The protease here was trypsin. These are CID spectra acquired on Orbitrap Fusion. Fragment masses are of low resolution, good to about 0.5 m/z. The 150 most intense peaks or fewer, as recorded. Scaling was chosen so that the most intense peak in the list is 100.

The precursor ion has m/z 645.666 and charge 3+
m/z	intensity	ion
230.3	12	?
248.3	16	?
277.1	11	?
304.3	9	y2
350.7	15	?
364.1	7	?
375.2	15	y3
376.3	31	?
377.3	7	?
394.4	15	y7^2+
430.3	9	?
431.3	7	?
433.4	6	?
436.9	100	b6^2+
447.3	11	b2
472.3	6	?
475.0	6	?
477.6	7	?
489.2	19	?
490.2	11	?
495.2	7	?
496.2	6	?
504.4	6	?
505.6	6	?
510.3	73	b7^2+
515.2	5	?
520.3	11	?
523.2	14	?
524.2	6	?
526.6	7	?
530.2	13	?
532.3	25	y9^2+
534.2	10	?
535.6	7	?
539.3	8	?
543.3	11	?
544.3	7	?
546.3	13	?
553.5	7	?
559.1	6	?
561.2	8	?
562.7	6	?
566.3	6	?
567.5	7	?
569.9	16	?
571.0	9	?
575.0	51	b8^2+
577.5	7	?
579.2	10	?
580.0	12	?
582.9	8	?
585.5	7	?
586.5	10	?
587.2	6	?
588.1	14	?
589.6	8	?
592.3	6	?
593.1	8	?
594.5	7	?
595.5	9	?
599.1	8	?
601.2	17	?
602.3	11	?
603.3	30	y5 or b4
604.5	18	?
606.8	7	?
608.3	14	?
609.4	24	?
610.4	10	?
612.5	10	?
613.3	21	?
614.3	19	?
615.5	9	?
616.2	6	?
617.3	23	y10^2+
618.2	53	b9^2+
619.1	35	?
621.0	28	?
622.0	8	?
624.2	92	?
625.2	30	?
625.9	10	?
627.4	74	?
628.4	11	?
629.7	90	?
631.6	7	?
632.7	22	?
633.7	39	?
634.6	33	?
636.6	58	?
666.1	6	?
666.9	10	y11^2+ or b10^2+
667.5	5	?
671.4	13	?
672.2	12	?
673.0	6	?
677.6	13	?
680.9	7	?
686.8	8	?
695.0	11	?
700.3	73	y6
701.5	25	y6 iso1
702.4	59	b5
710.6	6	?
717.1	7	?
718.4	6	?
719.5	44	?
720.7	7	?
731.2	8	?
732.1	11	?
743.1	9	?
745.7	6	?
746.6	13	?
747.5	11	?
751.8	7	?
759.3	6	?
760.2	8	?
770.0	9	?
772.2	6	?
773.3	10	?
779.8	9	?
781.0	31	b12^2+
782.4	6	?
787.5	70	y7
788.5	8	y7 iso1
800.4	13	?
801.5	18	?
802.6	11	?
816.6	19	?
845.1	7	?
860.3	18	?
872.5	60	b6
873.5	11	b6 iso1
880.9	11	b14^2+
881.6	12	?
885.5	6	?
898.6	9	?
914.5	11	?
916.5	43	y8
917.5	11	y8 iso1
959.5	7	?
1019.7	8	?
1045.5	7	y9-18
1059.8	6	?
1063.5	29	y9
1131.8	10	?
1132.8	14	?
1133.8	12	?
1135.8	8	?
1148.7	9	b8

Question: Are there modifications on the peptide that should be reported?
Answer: Yes, modified as follows: a TMT 6/10/11-plex tag on the N-terminus, carbamidomethylation on C2 and acetylation on K6.

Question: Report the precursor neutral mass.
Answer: A neutral mass of 1933.976 Da follows from (m/z − 1.00728) × 3.

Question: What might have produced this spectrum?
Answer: (tmt)-GC(cam)GVVK(ac)FESPEVAER
Match probability: 99%
Other possibilities: none found

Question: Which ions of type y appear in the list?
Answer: y2, y3, y6, y7, y8, y9 and y10.

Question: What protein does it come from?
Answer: Heterogeneous nuclear ribonucleoprotein M (HNRNPM, P52272), residues 693 to 707.

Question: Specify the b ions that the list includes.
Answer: b2, b5, b6, b7, b8, b9, b12 and b14.

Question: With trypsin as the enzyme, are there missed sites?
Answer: Missed sites: 0.